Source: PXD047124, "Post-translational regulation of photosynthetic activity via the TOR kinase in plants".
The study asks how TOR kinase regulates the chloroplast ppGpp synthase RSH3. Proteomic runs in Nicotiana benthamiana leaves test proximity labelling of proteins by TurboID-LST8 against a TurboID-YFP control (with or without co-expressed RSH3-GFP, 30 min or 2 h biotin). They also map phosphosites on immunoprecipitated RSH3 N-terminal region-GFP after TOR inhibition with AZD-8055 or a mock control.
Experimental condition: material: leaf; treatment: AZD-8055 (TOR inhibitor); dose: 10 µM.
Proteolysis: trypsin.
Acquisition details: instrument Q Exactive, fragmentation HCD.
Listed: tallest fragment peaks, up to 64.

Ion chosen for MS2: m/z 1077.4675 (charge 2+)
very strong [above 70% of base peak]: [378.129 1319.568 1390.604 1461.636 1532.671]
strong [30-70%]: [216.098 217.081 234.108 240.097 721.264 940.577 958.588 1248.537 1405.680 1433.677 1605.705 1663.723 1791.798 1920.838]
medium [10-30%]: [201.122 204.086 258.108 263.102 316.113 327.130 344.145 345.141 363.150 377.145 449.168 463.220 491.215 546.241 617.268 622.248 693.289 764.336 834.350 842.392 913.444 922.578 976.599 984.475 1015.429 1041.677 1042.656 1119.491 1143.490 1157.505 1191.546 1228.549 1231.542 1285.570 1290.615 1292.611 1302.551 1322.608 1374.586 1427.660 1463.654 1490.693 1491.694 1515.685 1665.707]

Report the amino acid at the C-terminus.
Serine, i.e. S.

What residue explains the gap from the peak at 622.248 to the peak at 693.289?
The gap is 71.041, which matches alanine (A), residue mass 71.037.

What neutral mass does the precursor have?
2152.920 Da, i.e. (m/z − 1.00728) × 2.

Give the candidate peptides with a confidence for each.
FDDLMAAAAERELGDGEEQS (near certain, 99%)

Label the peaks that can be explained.
216.098 = y2-H2O | 217.081 = y2-NH3 | 234.108 = y2 | 240.097 = EQ-H2O internal | 258.108 = EQ internal | 263.102 = b2 | 316.113 = GEE internal | 344.145 = DDL internal | 345.141 = y3-H2O | 363.150 = y3 | 378.129 = b3 | 463.220 = a4 | 491.215 = b4 | 622.248 = b5 | 693.289 = b6 | 721.264 = y7 | 764.336 = b7 | 834.350 = y8 | 1119.491 = y10 | 1191.546 = b11 | 1248.537 = y11 | 1302.551 = y12-NH3 | 1319.568 = y12 | 1390.604 = y13 | 1405.680 = a13 | 1433.677 = b13 | 1461.636 = y14 | 1490.693 = b14 | 1491.694 = b14 M+1 | 1532.671 = y15 | 1605.705 = b15 | 1663.723 = y16 | 1791.798 = b17 | 1920.838 = b18

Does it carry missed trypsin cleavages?
It contains 1, located after R11.

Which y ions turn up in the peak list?
y2, y3, y7, y8, y10, y11, y12, y13, y14, y15 and y16.

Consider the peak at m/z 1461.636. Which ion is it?
The ion y14 gives the peak at m/z 1461.636; it corresponds to the last 14 residues (AAAERELGDGEEQS), charge 1+.